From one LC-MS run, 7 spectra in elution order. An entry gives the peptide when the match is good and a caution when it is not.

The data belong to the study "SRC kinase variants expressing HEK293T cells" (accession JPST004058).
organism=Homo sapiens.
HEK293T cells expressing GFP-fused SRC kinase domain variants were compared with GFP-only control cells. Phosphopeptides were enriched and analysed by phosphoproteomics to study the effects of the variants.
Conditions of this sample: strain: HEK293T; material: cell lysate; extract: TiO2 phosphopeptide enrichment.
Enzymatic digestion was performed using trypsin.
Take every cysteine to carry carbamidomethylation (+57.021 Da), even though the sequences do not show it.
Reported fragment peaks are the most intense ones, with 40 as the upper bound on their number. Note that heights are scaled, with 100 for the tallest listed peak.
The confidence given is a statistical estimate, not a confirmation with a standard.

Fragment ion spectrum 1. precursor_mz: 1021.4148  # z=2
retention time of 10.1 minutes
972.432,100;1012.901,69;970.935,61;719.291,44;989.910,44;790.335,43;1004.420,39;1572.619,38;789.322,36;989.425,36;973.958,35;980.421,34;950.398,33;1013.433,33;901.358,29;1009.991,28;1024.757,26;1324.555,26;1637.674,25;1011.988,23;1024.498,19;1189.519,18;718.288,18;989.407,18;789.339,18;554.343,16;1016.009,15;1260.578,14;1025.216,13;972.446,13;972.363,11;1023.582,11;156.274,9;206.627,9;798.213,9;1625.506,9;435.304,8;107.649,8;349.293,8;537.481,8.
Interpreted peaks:
m/z 901.36: y(7)
m/z 1324.56: y(11)
m/z 1637.67: y(14)
m/z 718.29: b(7)
m/z 789.32: b(8)
m/z 1004.42: b(10)
m/z 1572.62: b(15)-H3PO4
m/z 972.43: prec-H3PO4++
m/z 1012.90: prec-NH3++
ID: TESSPSEASQHSM(+15.99)QS(+79.97)PQK, probability 80%; else TESSPSEASQHS(+79.97)M(+15.99)QSPQK, probability 5%

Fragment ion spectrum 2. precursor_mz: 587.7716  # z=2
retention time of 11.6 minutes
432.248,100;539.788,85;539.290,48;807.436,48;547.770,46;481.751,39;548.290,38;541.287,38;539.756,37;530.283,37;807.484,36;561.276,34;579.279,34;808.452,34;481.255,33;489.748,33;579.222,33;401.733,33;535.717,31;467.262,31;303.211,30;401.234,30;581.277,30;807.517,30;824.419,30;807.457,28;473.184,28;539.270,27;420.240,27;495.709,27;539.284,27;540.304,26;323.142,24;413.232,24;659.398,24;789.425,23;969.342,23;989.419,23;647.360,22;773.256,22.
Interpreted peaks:
m/z 989.42: y(8)
ID: GKDSLY(+79.97)AQGR, probability 40%; else GKDS(+79.97)LYAQGR, probability 20%

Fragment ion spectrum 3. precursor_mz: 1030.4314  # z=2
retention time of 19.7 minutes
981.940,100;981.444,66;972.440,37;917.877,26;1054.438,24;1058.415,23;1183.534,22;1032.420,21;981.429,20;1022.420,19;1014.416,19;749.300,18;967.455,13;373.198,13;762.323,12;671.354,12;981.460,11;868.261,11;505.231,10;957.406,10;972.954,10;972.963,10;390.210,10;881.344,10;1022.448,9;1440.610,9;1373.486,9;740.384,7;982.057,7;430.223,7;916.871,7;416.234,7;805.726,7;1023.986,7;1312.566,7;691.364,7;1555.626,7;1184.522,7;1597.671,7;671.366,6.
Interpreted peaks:
m/z 505.23: y(4)
m/z 749.30: y(6)
m/z 881.34: y(14)++
m/z 916.87: y(15)++
m/z 671.35: b(6)
m/z 1054.44: b(9)
m/z 1440.61: b(12)
m/z 1555.63: b(13)
m/z 740.38: b(7)-H2O
m/z 981.44: prec-H3PO4++
m/z 981.94: prec-H3PO4++ iso1
ID: VQAMQISS(+79.97)EKEEDDNEK, probability 45%; else VQAMQIS(+79.97)SEKEEDDNEK, probability 40%

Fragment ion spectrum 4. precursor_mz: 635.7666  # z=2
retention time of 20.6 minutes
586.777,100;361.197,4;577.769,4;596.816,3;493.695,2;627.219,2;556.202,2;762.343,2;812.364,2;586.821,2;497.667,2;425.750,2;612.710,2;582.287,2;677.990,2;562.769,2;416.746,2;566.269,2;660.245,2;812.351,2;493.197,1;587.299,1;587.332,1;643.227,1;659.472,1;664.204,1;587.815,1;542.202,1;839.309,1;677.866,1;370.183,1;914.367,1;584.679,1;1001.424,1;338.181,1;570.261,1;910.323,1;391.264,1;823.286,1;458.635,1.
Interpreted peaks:
m/z 361.20: y(2)
m/z 493.20: y(7)++
m/z 910.32: b(8)
m/z 839.31: y(6)-NH3
m/z 542.20: y(8)-NH3++
m/z 812.35: b(8)-H3PO4
m/z 586.78: prec-H3PO4++
ID: GLDEDRGS(+79.97)WR, probability 60%

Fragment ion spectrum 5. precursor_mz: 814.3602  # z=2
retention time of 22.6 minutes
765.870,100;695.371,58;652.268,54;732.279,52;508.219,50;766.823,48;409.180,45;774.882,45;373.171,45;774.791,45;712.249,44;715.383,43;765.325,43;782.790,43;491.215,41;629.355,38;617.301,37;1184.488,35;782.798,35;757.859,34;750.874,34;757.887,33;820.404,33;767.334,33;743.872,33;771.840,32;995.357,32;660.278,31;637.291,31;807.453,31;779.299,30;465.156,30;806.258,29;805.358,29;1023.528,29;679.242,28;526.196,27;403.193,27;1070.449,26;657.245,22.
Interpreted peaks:
m/z 1070.45: y(9)
m/z 1184.49: y(10)
m/z 373.17: b(4)
m/z 995.36: b(9)-NH3
m/z 805.36: prec-H2O++
ID: DGSLANNPY(+79.97)PGDVTK, probability 60%

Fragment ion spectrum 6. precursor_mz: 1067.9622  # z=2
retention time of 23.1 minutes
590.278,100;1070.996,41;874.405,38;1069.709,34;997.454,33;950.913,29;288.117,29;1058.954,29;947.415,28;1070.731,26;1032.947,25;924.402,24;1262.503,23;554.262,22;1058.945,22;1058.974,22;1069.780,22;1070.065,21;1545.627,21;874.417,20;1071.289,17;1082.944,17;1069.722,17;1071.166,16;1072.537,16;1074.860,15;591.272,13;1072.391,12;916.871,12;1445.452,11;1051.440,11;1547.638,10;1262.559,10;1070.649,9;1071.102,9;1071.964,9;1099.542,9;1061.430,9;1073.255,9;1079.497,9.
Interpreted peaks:
m/z 1262.50: y(12)
m/z 1545.63: y(14)
m/z 924.40: y(17)++
m/z 288.12: b(3)
m/z 590.28: b(6)
m/z 1058.95: prec-H2O++
ID: ASESSKPWPDATY(+79.97)GTGSASR, probability 55%

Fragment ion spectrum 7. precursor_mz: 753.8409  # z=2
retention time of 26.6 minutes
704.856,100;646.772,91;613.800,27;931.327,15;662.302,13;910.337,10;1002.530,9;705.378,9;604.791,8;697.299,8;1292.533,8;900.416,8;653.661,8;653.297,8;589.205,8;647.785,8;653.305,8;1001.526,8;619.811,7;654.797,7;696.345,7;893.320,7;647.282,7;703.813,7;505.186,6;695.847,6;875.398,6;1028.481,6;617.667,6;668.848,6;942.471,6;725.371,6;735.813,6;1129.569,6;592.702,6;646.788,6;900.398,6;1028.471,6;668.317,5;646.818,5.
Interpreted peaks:
m/z 505.19: y(3)
m/z 910.34: y(6)
m/z 1292.53: y(10)
m/z 646.77: y(10)++
m/z 725.37: b(7)
m/z 893.32: y(6)-NH3
m/z 704.86: prec-H3PO4++
ID: TLPADVQNYY(+79.97)SR, probability 65%; else TLPADVQNY(+79.97)YSR, probability 15%; else TLPADVQNYYS(+79.97)R, probability 5%